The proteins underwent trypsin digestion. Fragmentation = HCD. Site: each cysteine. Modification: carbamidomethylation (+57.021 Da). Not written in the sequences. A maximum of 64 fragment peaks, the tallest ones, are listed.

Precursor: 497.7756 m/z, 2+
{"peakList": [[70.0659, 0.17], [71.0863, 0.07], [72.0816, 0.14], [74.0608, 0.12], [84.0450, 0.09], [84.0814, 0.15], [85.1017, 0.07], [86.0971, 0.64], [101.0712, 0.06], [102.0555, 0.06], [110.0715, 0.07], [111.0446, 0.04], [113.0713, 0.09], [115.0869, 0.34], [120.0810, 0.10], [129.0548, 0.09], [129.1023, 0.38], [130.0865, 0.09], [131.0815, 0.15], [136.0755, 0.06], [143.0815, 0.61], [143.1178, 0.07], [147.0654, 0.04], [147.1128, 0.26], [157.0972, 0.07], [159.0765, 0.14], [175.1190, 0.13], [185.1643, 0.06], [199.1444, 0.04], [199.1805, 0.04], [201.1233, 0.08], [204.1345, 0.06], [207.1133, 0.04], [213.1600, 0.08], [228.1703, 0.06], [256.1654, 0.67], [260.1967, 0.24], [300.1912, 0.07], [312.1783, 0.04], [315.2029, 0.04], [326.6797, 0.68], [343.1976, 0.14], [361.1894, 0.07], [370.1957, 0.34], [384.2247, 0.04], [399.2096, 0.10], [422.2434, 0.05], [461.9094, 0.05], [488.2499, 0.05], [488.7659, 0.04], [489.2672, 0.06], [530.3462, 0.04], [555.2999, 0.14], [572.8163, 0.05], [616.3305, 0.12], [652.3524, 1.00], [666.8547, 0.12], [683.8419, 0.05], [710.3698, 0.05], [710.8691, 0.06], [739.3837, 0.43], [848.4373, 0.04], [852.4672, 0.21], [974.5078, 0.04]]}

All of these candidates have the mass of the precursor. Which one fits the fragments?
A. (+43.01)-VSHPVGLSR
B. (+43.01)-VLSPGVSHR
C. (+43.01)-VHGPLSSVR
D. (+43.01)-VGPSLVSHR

B
Matched ions (b and y): 3 for A, 12 for B, 4 for C and 5 for D.

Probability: 0.99
Fragment assignments:
mz,ion
70.0659,Imm-P
72.0816,Imm-V
86.0971,Imm-L/I
110.0715,Imm-H
115.0869,a1
129.1023,int. GV-CO
143.0815,b1
157.0972,int. GV
175.1190,y1
201.1233,int. LS
228.1703,a2
256.1654,b2
312.1783,y2
315.2029,a3
326.6797,y6(2+)
343.1976,b3
361.1894,y7-H2O(2+)
370.1957,y7(2+)
399.2096,y3
422.2434,b4-H2O
488.7659,p-H2O(2+)
555.2999,y5
652.3524,y6
739.3837,y7
852.4672,y8